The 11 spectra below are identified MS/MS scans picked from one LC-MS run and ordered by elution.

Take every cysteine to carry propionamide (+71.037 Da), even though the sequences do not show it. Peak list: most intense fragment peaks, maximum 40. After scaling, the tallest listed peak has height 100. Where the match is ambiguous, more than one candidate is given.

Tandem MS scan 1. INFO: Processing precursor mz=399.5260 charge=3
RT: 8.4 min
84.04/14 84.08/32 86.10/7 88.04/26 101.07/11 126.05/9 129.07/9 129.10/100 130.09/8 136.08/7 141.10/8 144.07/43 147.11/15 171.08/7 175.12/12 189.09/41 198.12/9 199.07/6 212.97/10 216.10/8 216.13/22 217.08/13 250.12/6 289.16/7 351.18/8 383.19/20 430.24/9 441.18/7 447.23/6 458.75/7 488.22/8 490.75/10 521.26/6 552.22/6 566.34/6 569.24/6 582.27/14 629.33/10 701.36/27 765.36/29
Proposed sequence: DTSKPVQM[Oxidation]M[Oxidation]K
Conf.: 0.99
Fragment assignments: 147.11 (y1); 441.18 (y3); 569.24 (y4); 765.36 (y6); 383.19 (y6^2+); 447.23 (y7^2+); 490.75 (y8^2+); 217.08 (b2); 129.10 (y1-H2O); 130.09 (y1-NH3); 552.22 (y4-NH3); 701.36 (y6-CH4SO); 351.18 (y6-CH4SO^2+); 458.75 (y8-CH4SO^2+); 199.07 (b2-H2O); 88.04 (a1); 189.09 (a2); 84.04 (Imm-Q-NH3); 84.08 (Imm-K-NH3); 101.07 (Imm-Q)

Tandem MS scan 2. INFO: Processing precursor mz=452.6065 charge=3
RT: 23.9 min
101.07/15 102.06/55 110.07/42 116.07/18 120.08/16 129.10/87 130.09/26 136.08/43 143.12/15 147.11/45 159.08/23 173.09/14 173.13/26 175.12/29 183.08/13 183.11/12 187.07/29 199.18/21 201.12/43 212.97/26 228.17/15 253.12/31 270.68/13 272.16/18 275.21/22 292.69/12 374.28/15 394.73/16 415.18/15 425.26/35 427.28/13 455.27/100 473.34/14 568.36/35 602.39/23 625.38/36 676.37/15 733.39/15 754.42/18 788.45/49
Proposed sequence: RLQGIGEEVVKK
Conf.: 0.99
Fragment assignments: 147.11 (y1); 275.21 (y2); 374.28 (y3); 473.34 (y4); 602.39 (y5); 788.45 (y7); 394.73 (y7^2+); 455.27 (b4); 568.36 (b5); 625.38 (b6); 754.42 (b7); 129.10 (y1-H2O); 130.09 (y1-NH3); 292.69 (y5-H2O^2+); 427.28 (a4); 415.18 (int(GEEV)); 101.07 (Imm-Q); 102.06 (Imm-E)

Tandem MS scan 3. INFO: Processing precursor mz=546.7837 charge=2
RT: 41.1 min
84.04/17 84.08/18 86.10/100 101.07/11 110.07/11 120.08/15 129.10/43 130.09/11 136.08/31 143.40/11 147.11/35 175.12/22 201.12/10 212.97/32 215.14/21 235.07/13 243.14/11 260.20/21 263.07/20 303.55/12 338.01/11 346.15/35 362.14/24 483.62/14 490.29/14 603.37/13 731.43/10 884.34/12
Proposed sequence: M[Oxidation]DVQLTELK
Conf.: 0.99
Fragment assignments: 147.11 (y1); 260.20 (y2); 490.29 (y4); 603.37 (y5); 731.43 (y6); 263.07 (b2); 362.14 (b3); 129.10 (y1-H2O); 130.09 (y1-NH3); 235.07 (a2); 215.14 (int(LT)); 243.14 (int(EL)); 84.04 (Imm-E-H2O); 84.08 (Imm-K-NH3); 86.10 (Imm-L/I); 101.07 (Imm-Q)

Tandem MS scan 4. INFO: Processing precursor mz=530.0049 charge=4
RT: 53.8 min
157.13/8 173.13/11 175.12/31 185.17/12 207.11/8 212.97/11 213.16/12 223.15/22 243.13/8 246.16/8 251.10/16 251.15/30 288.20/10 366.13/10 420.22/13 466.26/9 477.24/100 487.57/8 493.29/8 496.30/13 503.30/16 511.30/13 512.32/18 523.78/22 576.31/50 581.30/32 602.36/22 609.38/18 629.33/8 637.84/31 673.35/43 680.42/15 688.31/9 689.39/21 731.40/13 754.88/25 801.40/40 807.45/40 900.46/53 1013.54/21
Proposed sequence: SGVSDYYALDDNHALHLAR
Conf.: 0.99
Fragment assignments: 175.12 (y1); 246.16 (y2); 496.30 (y4); 609.38 (y5); 680.42 (y6); 466.26 (y8^2+); 523.78 (y9^2+); 581.30 (y10^2+); 637.84 (y11^2+); 673.35 (y12^2+); 754.88 (y13^2+); 629.33 (y11-NH3^2+); 366.13 (int(SDY))
Another precursor seems to contribute: KSDIDEIVLVGGSTR, 3+, precursor 530.29. Ions: 420.22 (y4); 477.24 (y5); 576.31 (y6); 688.31 (b6); 689.39 (y7); 801.40 (b7); 900.46 (b8)

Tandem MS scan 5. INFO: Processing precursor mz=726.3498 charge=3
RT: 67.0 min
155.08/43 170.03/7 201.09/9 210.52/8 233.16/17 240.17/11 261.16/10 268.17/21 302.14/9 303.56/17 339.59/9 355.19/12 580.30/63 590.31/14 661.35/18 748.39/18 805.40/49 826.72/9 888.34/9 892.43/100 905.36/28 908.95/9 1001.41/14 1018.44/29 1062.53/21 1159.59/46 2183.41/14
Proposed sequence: AEGENEFQIPGISGSASDQLK
Conf.: 0.90
Fragment assignments: 590.31 (y5); 661.35 (y6); 748.39 (y7); 805.40 (y8); 892.43 (y9); 1062.53 (y11); 1159.59 (y12); 580.30 (y12^2+); 201.09 (b2); 905.36 (b8); 1018.44 (b9); 888.34 (b8-NH3); 1001.41 (b9-NH3); 155.08 (int(PG)); 268.17 (int(IPG)); 355.19 (int(PGIS))

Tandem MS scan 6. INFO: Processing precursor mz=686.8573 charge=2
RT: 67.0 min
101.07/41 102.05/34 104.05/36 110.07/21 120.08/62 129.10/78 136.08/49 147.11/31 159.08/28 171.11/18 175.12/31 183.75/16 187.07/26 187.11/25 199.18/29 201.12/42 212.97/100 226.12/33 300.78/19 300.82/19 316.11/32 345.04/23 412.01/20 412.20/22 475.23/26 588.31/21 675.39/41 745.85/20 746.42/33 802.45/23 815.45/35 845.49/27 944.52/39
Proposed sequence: DAELAATLLEGNR
Conf.: 0.99
Fragment assignments: 175.12 (y1); 475.23 (y4); 588.31 (y5); 802.45 (y7); 944.52 (y9); 187.07 (b2); 316.11 (b3); 159.08 (a2); 102.05 (Imm-E)

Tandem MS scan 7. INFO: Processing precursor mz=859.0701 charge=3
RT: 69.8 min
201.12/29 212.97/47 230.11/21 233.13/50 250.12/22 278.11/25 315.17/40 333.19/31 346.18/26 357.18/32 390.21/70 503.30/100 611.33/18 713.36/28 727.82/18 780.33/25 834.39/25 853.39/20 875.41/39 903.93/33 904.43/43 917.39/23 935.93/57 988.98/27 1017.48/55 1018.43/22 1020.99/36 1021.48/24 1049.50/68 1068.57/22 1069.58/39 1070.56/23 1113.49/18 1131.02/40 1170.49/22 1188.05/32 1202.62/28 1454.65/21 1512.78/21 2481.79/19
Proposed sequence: SLNYGGIGM[Oxidation]VIGHEITHGFDDNGR
Conf.: 0.90
Fragment assignments: 346.18 (y3); 780.33 (y7); 917.39 (y8); 1018.43 (y9); 1454.65 (y13); 727.82 (y13^2+); 935.93 (y17^2+); 1020.99 (y19^2+); 1049.50 (y20^2+); 1131.02 (y21^2+); 1188.05 (y22^2+); 201.12 (b2); 315.17 (b3); 903.93 (y17-CH4SO^2+); 853.39 (precursor-NH3^3+); 278.11 (int(YGG)); 904.43 (y17-CH4SO^2+ M+1)

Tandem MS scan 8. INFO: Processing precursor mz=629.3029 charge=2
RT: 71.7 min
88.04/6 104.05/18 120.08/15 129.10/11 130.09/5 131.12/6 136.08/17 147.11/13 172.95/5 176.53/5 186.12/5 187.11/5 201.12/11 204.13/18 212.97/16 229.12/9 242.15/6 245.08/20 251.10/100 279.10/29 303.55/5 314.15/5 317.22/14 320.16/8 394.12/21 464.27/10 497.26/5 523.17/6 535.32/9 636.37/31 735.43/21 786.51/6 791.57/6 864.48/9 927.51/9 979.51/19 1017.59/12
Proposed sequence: DYDEVTAFLGK
Conf.: 0.99
Fragment assignments: 147.11 (y1); 204.13 (y2); 317.22 (y3); 535.32 (y5); 636.37 (y6); 735.43 (y7); 864.48 (y8); 979.51 (y9); 279.10 (b2); 394.12 (b3); 129.10 (y1-H2O); 130.09 (y1-NH3); 186.12 (y2-H2O); 187.11 (y2-NH3); 88.04 (a1); 251.10 (a2); 201.12 (int(VT)); 229.12 (int(EV)); 245.08 (int(DE)); 320.16 (int(TAF)); 120.08 (Imm-F); 136.08 (Imm-Y)

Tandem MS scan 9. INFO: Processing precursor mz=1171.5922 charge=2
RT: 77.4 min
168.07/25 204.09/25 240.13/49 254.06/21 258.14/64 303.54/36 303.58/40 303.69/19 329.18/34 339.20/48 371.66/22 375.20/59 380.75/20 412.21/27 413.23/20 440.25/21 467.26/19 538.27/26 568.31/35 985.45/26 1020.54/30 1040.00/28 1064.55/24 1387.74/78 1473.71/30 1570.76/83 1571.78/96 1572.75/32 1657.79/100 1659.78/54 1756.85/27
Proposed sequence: GVTVQTVSPFLVETNMTYPMK
Conf.: 0.90
Fragment assignments: 375.20 (y3); 538.27 (y4); 985.45 (y8); 1473.71 (y12); 1570.76 (y13); 1657.79 (y14); 1756.85 (y15); 258.14 (b3); 240.13 (b3-H2O); 339.20 (b4-H2O); 467.26 (b5-H2O); 568.31 (b6-H2O); 329.18 (int(TVQ))

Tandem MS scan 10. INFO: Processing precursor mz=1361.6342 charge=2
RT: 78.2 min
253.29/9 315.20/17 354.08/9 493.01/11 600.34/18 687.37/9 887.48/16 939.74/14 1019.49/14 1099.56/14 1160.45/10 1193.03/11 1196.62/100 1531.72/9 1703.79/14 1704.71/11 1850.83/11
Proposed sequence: LGVDQMDLFGDM[Oxidation]STPPDLSSPTSPAK
Conf.: 0.90
Fragment assignments: 315.20 (y3); 600.34 (y6); 687.37 (y7); 887.48 (y9); 1099.56 (y11); 1196.62 (y12); 1531.72 (y15); 1703.79 (y17); 1850.83 (y18); 1019.49 (b9)

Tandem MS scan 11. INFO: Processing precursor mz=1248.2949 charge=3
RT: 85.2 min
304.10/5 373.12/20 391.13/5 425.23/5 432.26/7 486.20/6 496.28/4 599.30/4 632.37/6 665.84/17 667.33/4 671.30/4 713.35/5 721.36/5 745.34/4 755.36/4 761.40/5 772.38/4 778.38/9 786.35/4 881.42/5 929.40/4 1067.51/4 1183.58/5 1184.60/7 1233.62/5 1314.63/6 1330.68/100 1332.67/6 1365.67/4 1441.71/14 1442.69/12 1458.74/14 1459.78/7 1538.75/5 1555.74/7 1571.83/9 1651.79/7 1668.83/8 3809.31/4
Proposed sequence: ELSLAGNSLGDEGAQLLCESLLQPGCQLESLWVK
Conf.: 0.90
Fragment assignments: 432.26 (y3); 632.37 (y5); 1233.62 (y10); 1330.68 (y11); 665.84 (y11^2+); 1458.74 (y12); 1571.83 (y13); 772.38 (b8); 1314.63 (b14); 1442.69 (b15); 1555.74 (b16); 1668.83 (b17); 1441.71 (y12-NH3); 721.36 (y12-NH3^2+); 425.23 (b4-H2O); 496.28 (b5-H2O); 667.33 (b7-H2O); 755.36 (b8-NH3); 1538.75 (b16-NH3); 1651.79 (b17-NH3); 304.10 (int(CE)); 373.12 (int(CES-H2O)); 391.13 (int(CES))

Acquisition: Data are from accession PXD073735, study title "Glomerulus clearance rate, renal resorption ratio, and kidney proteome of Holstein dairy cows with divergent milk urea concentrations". Species sampled: Bos taurus. Recorded for this sample: strain: German Holstein; material: kidney cortex and medulla; medium: total mixed ration, 15% crude protein. Digest: trypsin. Measurements were performed with Q Exactive HF as the instrument.